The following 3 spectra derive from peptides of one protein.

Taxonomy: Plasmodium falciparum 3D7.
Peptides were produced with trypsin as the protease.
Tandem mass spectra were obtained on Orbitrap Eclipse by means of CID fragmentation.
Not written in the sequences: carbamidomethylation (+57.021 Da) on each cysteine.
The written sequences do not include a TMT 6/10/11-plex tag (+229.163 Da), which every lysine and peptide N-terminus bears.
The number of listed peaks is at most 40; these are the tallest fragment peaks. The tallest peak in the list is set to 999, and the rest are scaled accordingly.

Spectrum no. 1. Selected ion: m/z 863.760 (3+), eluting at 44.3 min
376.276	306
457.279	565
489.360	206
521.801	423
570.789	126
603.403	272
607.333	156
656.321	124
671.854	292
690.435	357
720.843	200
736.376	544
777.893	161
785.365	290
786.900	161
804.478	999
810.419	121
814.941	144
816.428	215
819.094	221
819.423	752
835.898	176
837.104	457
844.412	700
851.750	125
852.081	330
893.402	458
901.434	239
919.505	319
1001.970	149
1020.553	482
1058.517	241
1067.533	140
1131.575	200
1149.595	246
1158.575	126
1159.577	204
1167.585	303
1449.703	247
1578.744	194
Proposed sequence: EKNT[Phospho]EGNEETDNSNLK
Confidence in the match: 85%
Competing matches: KENT[Phospho]EGNEETDNSNLK, probability 10%
Two adjacent residues could be the other way round.
Ions assigned under the best match: 376.28 y1, 489.36 y2, 603.40 y3, 690.44 y4, 804.48 y5, 919.51 y6, 1020.55 y7, 1149.60 y8, 1449.70 y11, 1578.74 y12, 570.79 b5(2+), 656.32 b7(2+), 720.84 b8(2+), 785.37 b9(2+), 893.40 b11(2+), 1131.58 y8-18, 457.28 b4-98(2+), 521.80 b5-98(2+), 607.33 b7-98(2+), 671.85 b8-98(2+), 736.38 b9-98(2+), 786.90 b10-98(2+), 844.41 b11-98(2+), 901.43 b12-98(2+), 1001.97 b14-98(2+), 1058.52 b15-98(2+)

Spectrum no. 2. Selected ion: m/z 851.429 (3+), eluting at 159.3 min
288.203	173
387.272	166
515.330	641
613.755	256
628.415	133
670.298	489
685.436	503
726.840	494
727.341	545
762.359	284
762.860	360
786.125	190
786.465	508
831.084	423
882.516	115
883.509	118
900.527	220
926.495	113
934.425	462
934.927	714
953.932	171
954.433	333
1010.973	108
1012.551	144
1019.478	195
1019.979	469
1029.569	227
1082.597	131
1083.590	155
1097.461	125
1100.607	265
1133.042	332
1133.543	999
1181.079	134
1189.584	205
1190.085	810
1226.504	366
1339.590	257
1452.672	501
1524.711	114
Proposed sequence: S[Phospho]LDDEDLELIAENTGIQVIR
Confidence in the match: 99%
Ions assigned: 288.20 y2, 387.27 y3, 515.33 y4, 628.42 y5, 685.44 y6, 900.53 y8, 1029.57 y9, 1100.61 y10, 1097.46 b7, 1226.50 b8, 1339.59 b9, 1452.67 b10, 882.52 y8-18, 1012.55 y9-17, 1082.60 y10-18, 1083.59 y10-17

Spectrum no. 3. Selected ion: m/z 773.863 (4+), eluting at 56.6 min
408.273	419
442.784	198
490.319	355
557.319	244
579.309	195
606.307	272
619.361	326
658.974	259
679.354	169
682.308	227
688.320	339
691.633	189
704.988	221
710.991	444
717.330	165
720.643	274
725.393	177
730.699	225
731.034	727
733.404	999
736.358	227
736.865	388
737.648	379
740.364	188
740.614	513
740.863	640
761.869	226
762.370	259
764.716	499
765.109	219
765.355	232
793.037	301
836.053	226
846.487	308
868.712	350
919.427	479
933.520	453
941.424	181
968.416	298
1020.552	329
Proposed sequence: IKDS[Phospho]NDEDDSYDHSSINENK
Confidence in the match: 99%
Ions assigned: 490.32 y2, 619.36 y3, 733.40 y4, 846.49 y5, 933.52 y6, 1020.55 y7, 579.31 y8(2+), 761.87 y11(2+), 941.42 y14(2+), 408.27 b3(2+), 606.31 b6(2+), 968.42 b12(2+), 691.63 b13(3+), 720.64 b14(3+), 442.78 b4-98(2+), 557.32 b6-98(2+), 679.35 b8-98(2+), 736.87 b9-98(2+), 919.43 b12-98(2+), 762.37 y11(2+) M+1

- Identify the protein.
  Transcription elongation factor SPT6, putative (PF3D7_1406200, Q8IM32).